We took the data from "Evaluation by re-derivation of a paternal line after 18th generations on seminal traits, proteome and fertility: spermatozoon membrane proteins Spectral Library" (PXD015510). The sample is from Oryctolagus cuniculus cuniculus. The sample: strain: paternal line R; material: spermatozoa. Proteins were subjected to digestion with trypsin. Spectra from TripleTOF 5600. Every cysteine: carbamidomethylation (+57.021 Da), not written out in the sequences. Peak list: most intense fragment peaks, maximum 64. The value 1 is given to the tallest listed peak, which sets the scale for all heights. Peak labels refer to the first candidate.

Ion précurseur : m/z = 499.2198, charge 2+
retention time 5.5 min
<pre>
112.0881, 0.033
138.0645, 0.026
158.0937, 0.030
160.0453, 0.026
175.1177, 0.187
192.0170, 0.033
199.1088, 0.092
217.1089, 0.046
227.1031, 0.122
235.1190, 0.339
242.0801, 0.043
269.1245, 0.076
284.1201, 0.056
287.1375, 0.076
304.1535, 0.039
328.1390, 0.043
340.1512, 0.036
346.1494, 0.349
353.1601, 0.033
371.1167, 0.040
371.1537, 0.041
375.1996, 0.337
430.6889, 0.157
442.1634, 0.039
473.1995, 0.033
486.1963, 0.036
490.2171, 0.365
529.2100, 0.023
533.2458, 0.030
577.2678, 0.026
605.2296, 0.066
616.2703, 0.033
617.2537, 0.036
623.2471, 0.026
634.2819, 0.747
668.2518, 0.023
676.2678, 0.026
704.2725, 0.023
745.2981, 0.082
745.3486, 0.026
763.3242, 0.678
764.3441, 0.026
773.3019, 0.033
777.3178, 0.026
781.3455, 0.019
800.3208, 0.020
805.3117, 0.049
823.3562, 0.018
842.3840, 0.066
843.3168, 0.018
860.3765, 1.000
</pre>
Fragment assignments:
* 175.1177 = y1
* 375.1996 = y3
* 490.2171 = y4
* 577.2678 = y5
* 634.2819 = y6
* 763.3242 = y7
* 860.3765 = y8
* 430.6889 = y8²⁺
* 235.1190 = b2
* 623.2471 = b6
* 158.0937 = y1-NH3
* 287.1375 = y2-NH3
* 473.1995 = y4-NH3
* 616.2703 = y6-H2O
* 617.2537 = y6-NH3
* 745.2981 = y7-H2O
* 217.1089 = b2-H2O
* 346.1494 = b3-H2O
* 605.2296 = b6-H2O
* 676.2678 = b7-H2O
* 805.3117 = b8-H2O
* 199.1088 = internal PE-CO
* 227.1031 = internal PE
* 112.0881 = immonium R-NH3
Possible peptides:
1. HPEGSDAER 99%
Formula: C39H60N14O17
Precursor error: -1.0 ppm
From protein: Protein-glutamine gamma-glutamyltransferase K (TGM1, P22758)